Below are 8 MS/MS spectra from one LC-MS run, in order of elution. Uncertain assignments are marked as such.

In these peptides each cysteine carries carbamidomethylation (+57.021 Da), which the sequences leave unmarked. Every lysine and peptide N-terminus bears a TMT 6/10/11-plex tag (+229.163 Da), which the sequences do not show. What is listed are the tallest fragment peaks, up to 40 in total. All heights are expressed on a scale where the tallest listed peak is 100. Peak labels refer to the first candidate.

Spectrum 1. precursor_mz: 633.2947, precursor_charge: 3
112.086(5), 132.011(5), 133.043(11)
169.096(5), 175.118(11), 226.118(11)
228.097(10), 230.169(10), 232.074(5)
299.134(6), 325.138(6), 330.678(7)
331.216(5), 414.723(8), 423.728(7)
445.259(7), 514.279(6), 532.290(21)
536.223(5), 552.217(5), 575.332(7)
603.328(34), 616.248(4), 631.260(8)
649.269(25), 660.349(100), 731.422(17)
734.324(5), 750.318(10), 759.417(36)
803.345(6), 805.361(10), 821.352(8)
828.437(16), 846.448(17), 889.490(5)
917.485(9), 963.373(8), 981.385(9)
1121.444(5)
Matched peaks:
immonium R-NH3	112.086
immonium C(cam)	133.043
y1	175.118
cleaved tag	230.169
internal-AC	232.074
y5(2+)	325.138
b1	331.216
b2	445.259
b3-H2O	514.279
b3	532.290
y4	536.223
a4	575.332
b4	603.328
y5-H2O	631.260
y5	649.269
b5	660.349
a6	731.422
y6	750.318
b6	759.417
y7-H2O	803.345
y7	821.352
b7-H2O	828.437
b7	846.448
a8	889.490
b8	917.485
y8-H2O	963.373
y8	981.385
y10-H2O	1121.444
Peptide: TNSAGVSACATP[Oxidation]SNCR
Chance of being right: 0.70
Runners-up: anything else, 0.30
Neutral mass: 1896.862 Da

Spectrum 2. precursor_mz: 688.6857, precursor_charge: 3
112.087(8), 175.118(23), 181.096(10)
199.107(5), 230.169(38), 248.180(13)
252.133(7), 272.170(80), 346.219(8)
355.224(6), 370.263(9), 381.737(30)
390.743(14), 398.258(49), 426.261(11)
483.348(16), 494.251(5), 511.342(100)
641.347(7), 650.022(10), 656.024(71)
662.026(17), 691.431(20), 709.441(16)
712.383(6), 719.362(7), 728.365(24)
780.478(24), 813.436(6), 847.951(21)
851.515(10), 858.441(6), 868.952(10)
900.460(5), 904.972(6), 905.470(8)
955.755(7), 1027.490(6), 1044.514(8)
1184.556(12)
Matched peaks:
immonium R-NH3	112.087
y1	175.118
internal-PT-H2O	181.096
internal-PT	199.107
cleaved tag	230.169
y2	272.170
a2	370.263
b2	398.258
a3	483.348
y10-H3PO4(2+)	494.251
b3	511.342
y6-H3PO4	641.347
precursor-H3PO4(3+)	656.024
b5-H2O	691.431
b5	709.441
y7-H3PO4	712.383
y16-H3PO4(2+)	728.365
b6	780.478
b16(2+)	813.436
b17-H3PO4(2+)	847.951
b7	851.515
y9-H3PO4	900.460
y11-H3PO4	1044.514
Peptide: PAIPTAAAGSSTASGRS[Phospho]PR
Chance of being right: 0.95
Protein: Cyclic nucleotide-binding domain-containing protein (CHLRE_07g354650v5, A0A2K3DLJ1)
Neutral mass: 2063.035 Da
Stretches of unproven order: P1-A2, P4-T5, A8-R16

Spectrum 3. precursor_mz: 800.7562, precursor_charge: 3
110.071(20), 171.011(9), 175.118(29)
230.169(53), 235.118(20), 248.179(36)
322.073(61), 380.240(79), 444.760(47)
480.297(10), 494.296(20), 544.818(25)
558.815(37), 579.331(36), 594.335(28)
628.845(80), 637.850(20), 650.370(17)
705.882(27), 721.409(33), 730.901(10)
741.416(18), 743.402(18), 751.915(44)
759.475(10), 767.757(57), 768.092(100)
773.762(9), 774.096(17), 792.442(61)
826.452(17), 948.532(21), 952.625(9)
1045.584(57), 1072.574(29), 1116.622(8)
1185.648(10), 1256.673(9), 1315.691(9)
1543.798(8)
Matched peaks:
immonium H	110.071
y1	175.118
cleaved tag	230.169
internal-PH	235.118
b3(2+)	380.240
b4(2+)	444.760
b5(2+)	494.296
b6(2+)	558.815
y5	579.331
b7(2+)	594.335
b8-H3PO4(2+)	628.845
y6	650.370
b10-H3PO4(2+)	705.882
y7	721.409
b3	759.475
precursor-H3PO4(3+)	767.757
precursor-H3PO4(3+) 13C	768.092
y8	792.442
b13-H3PO4(2+)	826.452
y10	948.532
y11	1045.584
b6	1116.622
y13-H3PO4	1185.648
b8-H3PO4	1256.673
Peptide: GKDEVEAS[Phospho]PGVAAAPHAVR at M+1
Chance of being right: 0.99
Protein: Uncharacterized protein (CHLRE_01g025400v5, A0A2K3E6E5)
Neutral mass: 2399.247 Da (M+1 peak)
Stretches of unproven order: G1-D3, G10-V11, P15-V18

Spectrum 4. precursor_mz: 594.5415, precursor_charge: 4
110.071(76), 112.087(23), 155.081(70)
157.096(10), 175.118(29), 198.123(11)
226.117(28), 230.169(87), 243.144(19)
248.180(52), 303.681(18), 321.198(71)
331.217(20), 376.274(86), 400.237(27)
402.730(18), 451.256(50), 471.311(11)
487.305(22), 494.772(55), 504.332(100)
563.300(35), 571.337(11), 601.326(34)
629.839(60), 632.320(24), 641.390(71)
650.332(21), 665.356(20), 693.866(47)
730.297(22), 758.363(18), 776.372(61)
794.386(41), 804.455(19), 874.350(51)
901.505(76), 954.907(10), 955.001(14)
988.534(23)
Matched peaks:
immonium H	110.071
internal-PG	155.081
internal-GV	157.096
internal-PGA	226.117
cleaved tag	230.169
y3(2+)	321.198
b1	331.217
y1	376.274
b2-H3PO4	400.237
y4(2+)	402.730
y5(2+)	451.256
y2-NH3	487.305
y6(2+)	494.772
y2	504.332
b3-H3PO4	563.300
y9(2+)	601.326
y10(2+)	629.839
y3	641.390
b4-H3PO4	650.332
y11(2+)	665.356
y12(2+)	693.866
b4-H2O	730.297
b6-H3PO4	794.386
y4	804.455
b6-H2O	874.350
y5	901.505
y6	988.534
Peptide: TS[Phospho]YSGSPGAGGGVSPYHQK
Chance of being right: 0.95
Protein: Uncharacterized protein (CHLRE_07g350350v5, A8IU61)
Neutral mass: 2374.137 Da
Stretches of unproven order: S2-P7, G11-V13

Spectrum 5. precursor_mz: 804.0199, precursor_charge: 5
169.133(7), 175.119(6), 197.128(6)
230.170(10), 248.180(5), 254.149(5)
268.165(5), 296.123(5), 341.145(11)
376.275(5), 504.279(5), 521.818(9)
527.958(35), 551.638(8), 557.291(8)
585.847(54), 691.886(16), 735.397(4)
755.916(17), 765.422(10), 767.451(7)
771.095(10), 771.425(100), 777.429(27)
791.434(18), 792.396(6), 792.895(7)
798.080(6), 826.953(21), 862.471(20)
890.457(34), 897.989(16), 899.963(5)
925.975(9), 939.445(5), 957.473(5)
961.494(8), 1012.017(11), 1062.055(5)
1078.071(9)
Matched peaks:
internal-PV-CO	169.133
y1	175.119
internal-PV	197.128
cleaved tag	230.170
internal-APV	268.165
internal-QPD	341.145
b6(2+)	521.818
y12-H3PO4(2+)	557.291
b7(2+)	585.847
b9(2+)	691.886
b10(2+)	755.916
b11(2+)	791.434
y18-H3PO4(2+)	792.396
y18-H3PO4(2+) 13C	792.895
b12(2+)	826.953
b13(2+)	862.471
y20-H3PO4(2+)	890.457
b14(2+)	897.989
y21-H3PO4(2+)	925.975
y20(2+)	939.445
y11-H3PO4	957.473
y22-H3PO4(2+)	961.494
y23-H3PO4(2+)	1012.017
Peptide: SEKPAAQPDQAAAAVTAAPVAAAAADRPGSAAS[Phospho]TASAR at M+2
Chance of being right: 0.25
Runners-up: SEKPAAQPDQAAAAVTAAPVAAAAADRPGS[Phospho]AASTASAR at M+2, 0.25; SEKPAAQPDQAAAAVTAAPVAAAAADRPGSAASTAS[Phospho]AR at M+2, 0.20; SEKPAAQPDQAAAAVTAAPVAAAAADRPGSAAST[Phospho]ASAR at M+2, 0.15
Protein: Globin (CHLRE_16g661300v5, A0A2K3CTJ6)
Neutral mass: 4015.063 Da (M+2 peak)

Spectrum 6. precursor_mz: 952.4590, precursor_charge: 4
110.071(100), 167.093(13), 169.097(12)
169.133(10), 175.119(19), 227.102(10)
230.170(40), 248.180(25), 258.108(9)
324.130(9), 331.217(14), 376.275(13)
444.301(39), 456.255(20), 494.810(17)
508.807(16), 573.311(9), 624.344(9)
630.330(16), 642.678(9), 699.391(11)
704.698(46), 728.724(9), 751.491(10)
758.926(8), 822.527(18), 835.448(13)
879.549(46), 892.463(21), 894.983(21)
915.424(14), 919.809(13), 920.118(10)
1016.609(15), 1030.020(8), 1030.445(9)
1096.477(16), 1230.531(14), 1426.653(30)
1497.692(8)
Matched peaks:
immonium H	110.071
internal-AP	169.097
y1	175.119
cleaved tag	230.170
internal-EGA	258.108
internal-HAD	324.130
b1	331.217
b2	444.301
b8(2+)	508.807
y6	573.311
y7	630.330
b17(3+)	642.678
b19(3+)	704.698
b5	751.491
b13(2+)	758.926
b6	822.527
b7	879.549
b16(2+)	894.983
y10-H3PO4	915.424
b8	1016.609
y11-H3PO4	1030.445
y13-H3PO4	1230.531
y15-H3PO4	1426.653
y16-H3PO4	1497.692
Peptide: TLPPLAGHPFGAQSGQHADVAPVAEDSS[Phospho]EGAQAAGR at M+1
Chance of being right: 0.50
Runners-up: TLPPLAGHPFGAQSGQHADVAPVAEDS[Phospho]SEGAQAAGR at M+1, 0.50
Protein: Uncharacterized protein (CHLRE_16g682850v5, A0A2K3CUY1)
Neutral mass: 3805.807 Da (M+1 peak)

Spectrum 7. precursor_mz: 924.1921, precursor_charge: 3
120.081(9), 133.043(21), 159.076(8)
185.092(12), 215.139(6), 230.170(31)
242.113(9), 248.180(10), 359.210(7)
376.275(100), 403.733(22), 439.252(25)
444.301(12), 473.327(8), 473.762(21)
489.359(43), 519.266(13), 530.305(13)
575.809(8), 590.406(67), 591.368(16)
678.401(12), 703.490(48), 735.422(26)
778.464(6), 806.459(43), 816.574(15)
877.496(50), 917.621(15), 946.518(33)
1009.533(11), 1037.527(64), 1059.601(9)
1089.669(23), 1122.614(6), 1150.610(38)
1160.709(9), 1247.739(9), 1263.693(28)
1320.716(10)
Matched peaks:
immonium F	120.081
immonium C(cam)	133.043
internal-GT	159.076
internal-TL	215.139
cleaved tag	230.170
y1	376.275
b2	444.301
y2	489.359
y3	590.406
b3	591.368
b4	678.401
y4	703.490
b5	735.422
a6	778.464
b6	806.459
y5	816.574
b7	877.496
y6	917.621
a8	1009.533
b8	1037.527
y8	1089.669
a9	1122.614
b9	1150.610
y9	1160.709
y10	1247.739
b10	1263.693
b11	1320.716
Peptide: TLFSGAACLLGTTSAGDTLLTIK at M+1
Chance of being right: 0.99
Neutral mass: 2769.554 Da (M+1 peak)
Stretches of unproven order: T1-L2, G16-D17

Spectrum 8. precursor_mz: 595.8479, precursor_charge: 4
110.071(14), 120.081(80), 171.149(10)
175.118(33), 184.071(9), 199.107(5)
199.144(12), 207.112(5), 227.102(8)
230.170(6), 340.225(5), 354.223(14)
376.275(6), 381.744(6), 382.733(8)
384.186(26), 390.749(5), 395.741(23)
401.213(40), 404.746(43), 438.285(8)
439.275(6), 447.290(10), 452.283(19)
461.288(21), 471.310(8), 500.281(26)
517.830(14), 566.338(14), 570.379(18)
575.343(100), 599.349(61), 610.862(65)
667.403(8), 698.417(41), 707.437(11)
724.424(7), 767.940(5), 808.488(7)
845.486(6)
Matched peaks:
immonium H	110.071
immonium F	120.081
internal-VV-CO	171.149
y1	175.118
internal-PE-CO	199.107
internal-VV	199.144
internal-PE	227.102
cleaved tag	230.170
b4(2+)	354.223
y3-NH3	384.186
b5-H2O(2+)	395.741
y3	401.213
b5(2+)	404.746
b6-H2O(2+)	452.283
b6(2+)	461.288
b2	471.310
y4	500.281
b7(2+)	517.830
b8-H2O(2+)	566.338
b3	570.379
b8(2+)	575.343
y5	599.349
b9(2+)	610.862
b10(2+)	667.403
y6	698.417
b4	707.437
b11(2+)	724.424
b12(2+)	767.940
b5	808.488
y7	845.486
Peptide: IQVHTLLDALNSFVVVPER at M+1
Chance of being right: 0.99
Neutral mass: 2379.362 Da (M+1 peak)
Stretches of unproven order: I1-Q2, P17-E18

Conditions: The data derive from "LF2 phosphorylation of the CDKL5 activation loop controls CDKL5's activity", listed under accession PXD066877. Source species: Chlamydomonas reinhardtii. Sample details: method: TMT 6-plex, Q Exactive Plus. Proteins were digested with trypsin. Fragmented by HCD.